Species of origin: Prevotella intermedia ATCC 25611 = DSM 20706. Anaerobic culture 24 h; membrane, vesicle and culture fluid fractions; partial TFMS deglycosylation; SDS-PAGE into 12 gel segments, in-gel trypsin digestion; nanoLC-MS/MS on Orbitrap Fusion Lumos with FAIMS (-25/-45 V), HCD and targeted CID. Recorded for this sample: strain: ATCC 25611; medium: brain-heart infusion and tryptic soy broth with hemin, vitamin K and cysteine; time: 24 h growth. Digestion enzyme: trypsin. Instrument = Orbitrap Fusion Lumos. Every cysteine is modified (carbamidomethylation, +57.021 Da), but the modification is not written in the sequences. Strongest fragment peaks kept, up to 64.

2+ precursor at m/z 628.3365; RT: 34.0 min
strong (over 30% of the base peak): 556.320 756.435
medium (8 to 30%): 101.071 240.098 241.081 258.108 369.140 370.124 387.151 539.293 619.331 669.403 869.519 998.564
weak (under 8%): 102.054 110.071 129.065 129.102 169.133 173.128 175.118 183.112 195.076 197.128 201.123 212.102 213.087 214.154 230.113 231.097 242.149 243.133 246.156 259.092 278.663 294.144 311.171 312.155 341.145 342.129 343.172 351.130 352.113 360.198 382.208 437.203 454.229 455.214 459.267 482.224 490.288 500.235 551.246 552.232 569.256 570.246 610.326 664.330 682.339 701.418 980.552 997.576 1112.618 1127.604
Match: QEQ(deam)LSIPVNAR
Posterior probability: 75%
Also possible: QEQ(deam)ISIPVNAR [20%]
Mass alone cannot separate the I and L versions.
Neutral mass: 1254.658 Da
Annotation, assuming the first:
175.118,y1
246.156,y2
360.198,y3
459.267,y4
556.320,y5
278.663,y5(2+)
669.403,y6
756.435,y7
869.519,y8
998.564,y9
1127.604,y10
258.108,b2
387.151,b3
500.235,b4
343.172,y3-NH3
539.293,y5-NH3
980.552,y9-H2O
240.098,b2-H2O
241.081,b2-NH3
369.140,b3-H2O
370.124,b3-NH3
482.224,b4-H2O
569.256,b5-H2O
570.246,b5-NH3
682.339,b6-H2O
101.071,a1
230.113,a2
619.331,prec-H2O(2+)
169.133,int PV-CO
173.128,int LS-CO
183.112,int LS-H2O
197.128,int PV
201.123,int LS
231.097,int EQ(deam)-CO
243.133,int Q(deam)L
259.092,int EQ(deam)
311.171,int PVN
382.208,int PVNA
102.054,immonium E